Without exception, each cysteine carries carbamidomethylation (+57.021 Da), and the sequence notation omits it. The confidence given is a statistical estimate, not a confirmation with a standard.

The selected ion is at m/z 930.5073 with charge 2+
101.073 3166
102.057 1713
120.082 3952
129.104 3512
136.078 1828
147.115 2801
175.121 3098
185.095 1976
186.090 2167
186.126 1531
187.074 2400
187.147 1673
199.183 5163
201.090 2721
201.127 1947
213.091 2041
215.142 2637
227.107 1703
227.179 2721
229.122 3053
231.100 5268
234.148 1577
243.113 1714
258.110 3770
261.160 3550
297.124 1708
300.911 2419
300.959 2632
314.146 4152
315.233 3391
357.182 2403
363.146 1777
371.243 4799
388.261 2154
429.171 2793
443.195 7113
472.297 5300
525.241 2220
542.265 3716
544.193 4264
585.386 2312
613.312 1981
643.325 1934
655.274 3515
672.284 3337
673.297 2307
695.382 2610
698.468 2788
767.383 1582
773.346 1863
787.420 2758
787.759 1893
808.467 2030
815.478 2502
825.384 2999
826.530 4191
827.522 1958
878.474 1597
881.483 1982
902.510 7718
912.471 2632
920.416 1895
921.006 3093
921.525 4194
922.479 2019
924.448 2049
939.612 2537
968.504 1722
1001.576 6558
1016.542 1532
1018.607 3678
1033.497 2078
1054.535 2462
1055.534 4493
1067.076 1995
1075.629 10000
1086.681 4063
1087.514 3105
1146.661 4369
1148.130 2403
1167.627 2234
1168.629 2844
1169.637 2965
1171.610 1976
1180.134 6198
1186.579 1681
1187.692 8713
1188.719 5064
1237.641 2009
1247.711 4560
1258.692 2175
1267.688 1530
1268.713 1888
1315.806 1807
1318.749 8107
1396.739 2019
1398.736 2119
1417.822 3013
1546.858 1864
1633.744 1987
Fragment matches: Q immonium 101.073; E immonium 102.057; F immonium 120.082; y1-H2O 129.104; y1 147.115; b2 186.090; y2 261.160; b3-NH3 297.124; b3 314.146; internal QEV 357.182; b4 443.195; b5-NH3 525.241; b5 542.265; y6 695.382; b8-H2O 767.383; y7 808.467; b9-NH3 825.384; y9-NH3 1001.576; y9 1018.607; y10 1075.629; y11 1146.661; y12 1247.711; y13 1318.749; y14 1417.822; y15 1546.858
Ranking:
1. NAQEVATAGPILSSLFNK [99%]
Calculated mass: 1858.9789 Da | Precursor mass error: +11.4 ppm | Cleavages seen: 12 of 17 | Protein match: Glutamyl-tRNA reductase (hemA, A0AAW9JNL3) | Protein's organism: Carnobacterium maltaromaticum | Order not shown by the fragments: N1-A2, P10-I11, S13-F16

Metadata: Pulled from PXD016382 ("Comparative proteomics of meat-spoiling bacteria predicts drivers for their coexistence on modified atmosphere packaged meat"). Recorded for this sample: material: bacterial cells; medium: meat simulation medium; time: exponential growth phase. Digestion: trypsin. The instrument in this experiment was Q Exactive HF-X; ions were fragmented by HCD.